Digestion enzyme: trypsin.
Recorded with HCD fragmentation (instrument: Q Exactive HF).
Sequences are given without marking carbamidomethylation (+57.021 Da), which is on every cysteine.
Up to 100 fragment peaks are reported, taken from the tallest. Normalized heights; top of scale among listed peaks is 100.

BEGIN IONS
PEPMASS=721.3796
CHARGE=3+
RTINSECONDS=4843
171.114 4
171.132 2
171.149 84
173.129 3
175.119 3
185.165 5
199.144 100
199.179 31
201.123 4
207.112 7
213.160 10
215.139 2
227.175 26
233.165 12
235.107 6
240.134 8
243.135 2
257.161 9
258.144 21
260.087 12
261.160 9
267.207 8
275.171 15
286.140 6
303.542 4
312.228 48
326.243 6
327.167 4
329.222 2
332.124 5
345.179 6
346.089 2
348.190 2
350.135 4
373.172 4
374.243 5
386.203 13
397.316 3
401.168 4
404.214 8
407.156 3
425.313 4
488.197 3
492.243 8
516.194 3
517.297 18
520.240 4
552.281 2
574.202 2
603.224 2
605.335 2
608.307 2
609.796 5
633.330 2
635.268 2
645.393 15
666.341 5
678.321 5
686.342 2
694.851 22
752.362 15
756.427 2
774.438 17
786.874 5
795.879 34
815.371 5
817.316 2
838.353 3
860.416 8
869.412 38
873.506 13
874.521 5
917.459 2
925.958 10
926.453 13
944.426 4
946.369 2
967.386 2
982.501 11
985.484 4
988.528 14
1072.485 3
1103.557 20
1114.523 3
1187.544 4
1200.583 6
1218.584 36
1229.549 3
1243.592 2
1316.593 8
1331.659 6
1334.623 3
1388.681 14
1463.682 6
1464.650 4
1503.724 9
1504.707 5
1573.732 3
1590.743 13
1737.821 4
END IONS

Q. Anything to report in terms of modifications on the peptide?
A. No modification to report.

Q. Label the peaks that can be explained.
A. int. GL (171.114), a2 (171.149), int. VL-CO (185.165), b2 (199.144), int. LL-CO (199.179), int. FS-CO (207.112), int. VL (213.160), int. LE-CO (215.139), int. LL (227.175), int. LF-CO (233.165), int. FS (235.107), int. LE (243.135), y2-H2O (257.161), y2-NH3 (258.144), int. SDG (260.087), int. LF (261.160), y2 (275.171), int. DGL (286.140), b3 (312.228), int. VLL (326.243), int. FSD-H2O (332.124), int. DDD (346.089), int. LFS (348.190), int. FSD (350.135), int. SDGL (373.172), int. LLF (374.243), y3-H2O (386.203), a4 (397.316), int. DGLD (401.168), y3 (404.214), int. FSDG (407.156), b4 (425.313), y4 (517.297), y9(2+) (552.281), y10(2+) (609.796), y5 (645.393), y11(2+) (666.341), y12-NH3(2+) (686.342), y12(2+) (694.851), y13(2+) (752.362), b7-H2O (756.427), b7 (774.438), y14-H2O(2+) (786.874), y14(2+) (795.879), y15-H2O(2+) (860.416), y15(2+) (869.412), y7 (873.506), y16(2+) (925.958), y16(2+) iso1 (926.453), y17(2+) (982.501), y8 (988.528), y9 (1103.557), y10-H2O (1200.583), y10 (1218.584), y11 (1331.659), b13 (1388.681), y13 (1503.724), y14-NH3 (1573.732), y14 (1590.743), y15 (1737.821)

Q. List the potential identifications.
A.
1. VVLLFSDGLDDDVEKLEQK | 99%

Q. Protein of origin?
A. Collagen alpha-6(VI) chain (COL6A6, A6NMZ7), residues 1298 to 1316.